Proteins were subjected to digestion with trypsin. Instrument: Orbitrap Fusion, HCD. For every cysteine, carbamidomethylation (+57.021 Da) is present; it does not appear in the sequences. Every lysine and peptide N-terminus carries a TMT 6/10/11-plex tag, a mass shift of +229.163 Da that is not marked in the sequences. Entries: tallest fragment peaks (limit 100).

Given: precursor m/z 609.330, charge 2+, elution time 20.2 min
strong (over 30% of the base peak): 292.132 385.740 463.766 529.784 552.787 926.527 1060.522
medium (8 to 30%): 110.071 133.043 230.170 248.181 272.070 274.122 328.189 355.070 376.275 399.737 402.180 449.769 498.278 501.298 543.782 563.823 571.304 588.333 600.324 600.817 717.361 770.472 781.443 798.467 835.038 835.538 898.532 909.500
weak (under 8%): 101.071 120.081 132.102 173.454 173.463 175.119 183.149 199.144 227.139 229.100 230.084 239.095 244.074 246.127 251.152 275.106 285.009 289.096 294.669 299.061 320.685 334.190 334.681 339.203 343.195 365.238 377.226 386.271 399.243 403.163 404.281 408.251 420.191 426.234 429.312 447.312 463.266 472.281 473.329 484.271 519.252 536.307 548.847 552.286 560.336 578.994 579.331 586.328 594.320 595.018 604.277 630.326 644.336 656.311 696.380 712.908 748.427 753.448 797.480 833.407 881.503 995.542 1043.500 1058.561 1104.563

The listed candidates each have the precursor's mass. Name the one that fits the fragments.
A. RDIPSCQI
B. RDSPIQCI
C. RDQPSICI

The answer is B.

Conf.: 99%
Annotated peaks: {"immonium Q": 101.071, "y1": 132.102, "immonium C(cam)": 133.043, "cleaved tag": 230.170, "y2-H2O": 274.122, "y2": 292.132, "b4-H2O^2+": 334.190, "b4-NH3^2+": 334.681, "int PIQ": 339.203, "b4^2+": 343.195, "b1": 386.271, "b5^2+": 399.737, "y3-H2O": 402.180, "y3-NH3": 403.163, "y3": 420.191, "int SPIQ": 426.234, "b6^2+": 463.766, "b2-NH3": 484.271, "b2": 501.298, "b7^2+": 543.782, "a3": 560.336, "b3-NH3": 571.304, "b3": 588.333, "precursor-H2O^2+": 600.324, "precursor-NH3^2+": 600.817, "y5": 630.326, "y6": 717.361, "a5": 770.472, "b5-NH3": 781.443, "b5": 798.467, "a6": 898.532, "b6-NH3": 909.500, "b6": 926.527}